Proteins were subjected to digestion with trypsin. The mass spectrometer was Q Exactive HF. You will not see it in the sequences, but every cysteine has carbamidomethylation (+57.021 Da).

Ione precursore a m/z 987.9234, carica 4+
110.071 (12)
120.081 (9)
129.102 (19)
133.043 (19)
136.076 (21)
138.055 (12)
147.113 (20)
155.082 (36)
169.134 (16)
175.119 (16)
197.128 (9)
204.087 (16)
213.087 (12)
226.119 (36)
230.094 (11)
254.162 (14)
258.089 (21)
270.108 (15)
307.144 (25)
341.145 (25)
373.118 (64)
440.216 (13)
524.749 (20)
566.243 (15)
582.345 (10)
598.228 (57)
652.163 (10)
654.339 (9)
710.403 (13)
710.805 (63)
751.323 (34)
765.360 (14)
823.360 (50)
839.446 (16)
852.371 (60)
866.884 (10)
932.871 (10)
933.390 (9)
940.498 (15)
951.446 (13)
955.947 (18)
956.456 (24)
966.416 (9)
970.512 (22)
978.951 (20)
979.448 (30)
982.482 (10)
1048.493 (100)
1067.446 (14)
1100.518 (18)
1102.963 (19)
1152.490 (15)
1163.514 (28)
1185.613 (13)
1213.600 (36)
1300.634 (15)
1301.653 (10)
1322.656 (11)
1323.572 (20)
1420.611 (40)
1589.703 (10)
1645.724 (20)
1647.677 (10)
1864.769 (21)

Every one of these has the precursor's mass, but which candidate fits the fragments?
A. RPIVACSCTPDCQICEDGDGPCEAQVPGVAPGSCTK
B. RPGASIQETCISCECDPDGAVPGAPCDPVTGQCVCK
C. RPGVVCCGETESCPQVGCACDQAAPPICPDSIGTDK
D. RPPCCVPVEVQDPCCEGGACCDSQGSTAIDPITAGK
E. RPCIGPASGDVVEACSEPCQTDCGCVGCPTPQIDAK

Final answer: B, RPGASIQETCISCECDPDGAVPGAPCDPVTGQCVCK. Matched b and y ions per candidate: 2 for A, 28 for B, 2 for C, 3 for D and 3 for E.

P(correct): 99%
Peak annotations: 129.10 is y(1)-H2O+ | 133.04 is C(cam) immonium | 147.11 is y(1)+ | 155.08 is PG internal | 169.13 is VP-CO internal | 197.13 is VP internal | 213.09 is DP internal | 226.12 is PGA internal | 230.09 is PC-CO internal | 254.16 is b(2)+ | 258.09 is PC internal | 270.11 is PDG internal | 307.14 is y(2)+ | 341.15 is PDGA internal | 373.12 is CDP internal | 440.22 is PDGAV internal | 524.75 is y(9)++ | 566.24 is y(4)+ | 582.35 is b(6)+ | 598.23 is PGAPCD internal | 710.40 is b(7)+ | 710.81 is y(12)++ | 751.32 is y(6)+ | 823.36 is y(15)++ | 839.45 is b(8)+ | 852.37 is y(7)+ | 932.87 is b(16)++ | 940.50 is b(9)+ | 951.45 is y(8)+ | 1048.49 is y(9)+ | 1067.45 is b(19)++ | 1100.52 is b(10)+ | 1102.96 is b(20)++ | 1152.49 is b(21)++ | 1163.51 is y(10)+ | 1185.61 is a(11)+ | 1213.60 is b(11)+ | 1300.63 is b(12)+ | 1323.57 is y(11)+ | 1420.61 is y(12)+ | 1589.70 is b(14)+ | 1645.72 is y(15)+ | 1864.77 is b(16)+